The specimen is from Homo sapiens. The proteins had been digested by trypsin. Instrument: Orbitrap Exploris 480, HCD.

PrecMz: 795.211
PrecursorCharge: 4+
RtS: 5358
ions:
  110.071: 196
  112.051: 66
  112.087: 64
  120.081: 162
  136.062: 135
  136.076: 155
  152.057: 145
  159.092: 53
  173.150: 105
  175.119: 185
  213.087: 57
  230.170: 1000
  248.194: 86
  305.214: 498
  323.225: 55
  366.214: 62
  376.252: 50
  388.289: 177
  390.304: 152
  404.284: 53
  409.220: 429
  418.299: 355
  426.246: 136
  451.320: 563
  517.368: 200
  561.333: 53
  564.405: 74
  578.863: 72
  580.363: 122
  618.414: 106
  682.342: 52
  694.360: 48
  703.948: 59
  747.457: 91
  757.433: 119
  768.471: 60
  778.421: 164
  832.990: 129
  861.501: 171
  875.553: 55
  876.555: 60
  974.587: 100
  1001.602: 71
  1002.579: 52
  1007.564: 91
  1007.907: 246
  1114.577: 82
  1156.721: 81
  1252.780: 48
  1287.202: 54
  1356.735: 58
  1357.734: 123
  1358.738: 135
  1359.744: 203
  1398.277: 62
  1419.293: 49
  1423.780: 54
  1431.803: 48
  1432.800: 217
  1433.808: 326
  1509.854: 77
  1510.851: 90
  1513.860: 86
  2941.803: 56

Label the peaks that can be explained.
{"y1 +K[+304.2071]": 451.320, "y2 +E": 580.363, "y5 +SGK[+304.2071]": 1156.721, "y5 2+": 578.863, "y8 +PME": 1513.860, "y8 2+": 757.433, "b1 +[+304.2071]-L": 418.299, "b2 +V": 517.368, "b3 +T": 618.414, "b4 +E": 747.457, "b5 +N": 861.501, "b6 +L": 974.587, "b7 2+ +K[+304.2071]": 703.948, "b8 2+ +E": 768.471, "b9 2+ +E": 832.990, "a1": 390.304, "tag ion": 305.214}

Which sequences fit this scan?
[+304.2071]-LVTENLK[+304.2071]EEPMESGK[+304.2071]EK[+304.2071] (0.99)

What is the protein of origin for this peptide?
Anoctamin-10 (ANO10, Q9NW15), residues 642 to 658.

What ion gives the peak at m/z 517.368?
The peak at m/z 517.368 is the ion b2, which here means the first 2 residues (LV), charge 1+.

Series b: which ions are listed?
b1, b2, b3, b4, b5, b6, b7, b8 and b9.